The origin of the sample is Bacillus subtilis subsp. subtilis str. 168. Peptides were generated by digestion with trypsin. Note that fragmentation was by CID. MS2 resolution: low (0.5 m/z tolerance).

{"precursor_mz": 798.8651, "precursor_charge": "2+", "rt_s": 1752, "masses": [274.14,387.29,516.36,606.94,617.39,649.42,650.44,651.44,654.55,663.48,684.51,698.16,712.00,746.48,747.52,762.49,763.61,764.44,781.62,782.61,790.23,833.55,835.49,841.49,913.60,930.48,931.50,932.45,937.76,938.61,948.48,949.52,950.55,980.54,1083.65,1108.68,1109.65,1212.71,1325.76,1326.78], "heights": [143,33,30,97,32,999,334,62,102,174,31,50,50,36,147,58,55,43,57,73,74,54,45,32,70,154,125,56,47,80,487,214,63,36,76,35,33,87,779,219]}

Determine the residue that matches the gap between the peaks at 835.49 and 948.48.
A residue mass of 113.08, that of leucine or isoleucine (L/I), matches the observed gap of 112.99.

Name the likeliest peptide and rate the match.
{"SDSAQQM[+15.9949]AIPEFEK": "99%"}

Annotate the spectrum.
* 649.42 = y5
* 948.48 = b9
* 650.44 = y5 isotope
* 949.52 = b9 isotope
* 930.48 = b9-H2O
* 747.52 = b7-NH3
* 654.55 = y11²⁺
* 762.49 = y6
* 833.55 = y7
* 698.16 = y12²⁺
* 835.49 = b8
* 980.54 = y8
* 1108.68 = y9
* 617.39 = b6

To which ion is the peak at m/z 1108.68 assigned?
m/z 1108.68, ion y9, the last 9 residues (QMAIPEFEK), charge 1+.